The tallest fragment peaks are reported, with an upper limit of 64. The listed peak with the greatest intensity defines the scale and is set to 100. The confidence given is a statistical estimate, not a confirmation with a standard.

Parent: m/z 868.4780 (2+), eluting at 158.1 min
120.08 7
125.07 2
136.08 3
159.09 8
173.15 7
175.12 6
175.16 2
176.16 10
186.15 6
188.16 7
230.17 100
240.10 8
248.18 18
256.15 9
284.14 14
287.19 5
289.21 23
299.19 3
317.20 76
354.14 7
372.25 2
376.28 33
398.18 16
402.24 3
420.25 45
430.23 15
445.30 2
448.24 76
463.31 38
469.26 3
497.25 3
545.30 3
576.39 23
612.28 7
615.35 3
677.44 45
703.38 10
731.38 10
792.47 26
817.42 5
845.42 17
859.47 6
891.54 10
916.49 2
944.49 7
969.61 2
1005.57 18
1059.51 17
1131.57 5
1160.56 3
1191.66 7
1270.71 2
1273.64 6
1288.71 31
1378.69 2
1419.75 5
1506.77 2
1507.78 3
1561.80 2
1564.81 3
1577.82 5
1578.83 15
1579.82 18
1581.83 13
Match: (tmt)-SMPWNVDTLSK(tmt) - confident, 99%
Modified residues: a TMT 6/10/11-plex tag on the N-terminus and a TMT 6/10/11-plex tag on K11 | Formula: C72[13C]8H128N16[15N]2O22S | Calculated monoisotopic mass: 1734.9380 Da | Precursor mass error: +2.0 ppm | Intensity explained: 81% | Bonds covered: 10 of 10 | Observed mass: 1734.941 Da
Peak identities: imm. W (159.09); whole tag (230.17); PW-CO internal (256.15); PW internal (284.14); a1 (289.21); b1 (317.20); y1 (376.28); PWN internal (398.18); a2 (420.25); b2-H2O (430.23); y2-H2O (445.30); b2 (448.24); y2 (463.31); PWNV internal (497.25); b3 (545.30); y3 (576.39); PWNVD internal (612.28); y4 (677.44); a4 (703.38); b4 (731.38); y5 (792.47); a5 (817.42); b5 (845.42); parent-H2O(2+) (859.47); y6 (891.54); a6 (916.49); b6 (944.49); y7 (1005.57); b7 (1059.51); b8 (1160.56); y8 (1191.66); y9-H2O (1270.71); b9 (1273.64); y9 (1288.71); y10 (1419.75)

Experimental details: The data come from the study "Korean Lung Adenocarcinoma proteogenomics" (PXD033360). Material from Homo sapiens was analysed. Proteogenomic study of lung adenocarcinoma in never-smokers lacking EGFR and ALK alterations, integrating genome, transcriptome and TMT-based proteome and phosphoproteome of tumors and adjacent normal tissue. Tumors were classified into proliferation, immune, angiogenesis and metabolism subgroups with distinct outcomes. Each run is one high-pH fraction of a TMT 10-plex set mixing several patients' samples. Recorded for this sample: material: lung tissue; clinical group: never-smoker lung adenocarcinoma without EGFR or ALK alteration; extract: tryptic peptides, high-pH reversed-phase fraction, global proteome; fraction: 14. Peptides were generated by digestion with trypsin. Mass spectrometer Q Exactive, fragmentation HCD.